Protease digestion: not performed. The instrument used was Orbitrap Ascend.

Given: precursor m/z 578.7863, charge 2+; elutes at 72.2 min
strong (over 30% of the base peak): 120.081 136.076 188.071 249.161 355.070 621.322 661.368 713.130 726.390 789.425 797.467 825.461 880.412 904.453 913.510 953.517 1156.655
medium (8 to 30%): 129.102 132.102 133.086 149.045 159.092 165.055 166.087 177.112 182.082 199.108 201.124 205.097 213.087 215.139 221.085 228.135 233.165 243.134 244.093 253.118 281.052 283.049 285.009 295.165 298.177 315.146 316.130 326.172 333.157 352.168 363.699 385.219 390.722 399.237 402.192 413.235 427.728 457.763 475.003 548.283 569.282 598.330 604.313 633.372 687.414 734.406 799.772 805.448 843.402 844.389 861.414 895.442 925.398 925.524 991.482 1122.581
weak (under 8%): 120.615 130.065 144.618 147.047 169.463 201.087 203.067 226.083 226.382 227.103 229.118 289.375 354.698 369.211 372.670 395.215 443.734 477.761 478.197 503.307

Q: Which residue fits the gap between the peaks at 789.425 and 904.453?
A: The gap equals 115.028 and corresponds to aspartate (D), which has a residue mass of 115.027.

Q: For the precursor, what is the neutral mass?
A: Using (m/z − 1.00728) × 2, the mass is 1155.558 Da.

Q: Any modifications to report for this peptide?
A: No.

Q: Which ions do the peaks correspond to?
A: immonium F = 120.081, immonium Y = 136.076, y_1 = 166.087, y_2 = 253.118, b_3 = 385.219, b_6^2 = 395.215, y_4-H2O = 478.197, b_4 = 548.283, a_5 = 633.372, b_5 = 661.368, b_6 = 789.425, b_7 = 904.453, b_8 = 991.482

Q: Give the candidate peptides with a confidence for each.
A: REVYLQDSF
How sure: 99%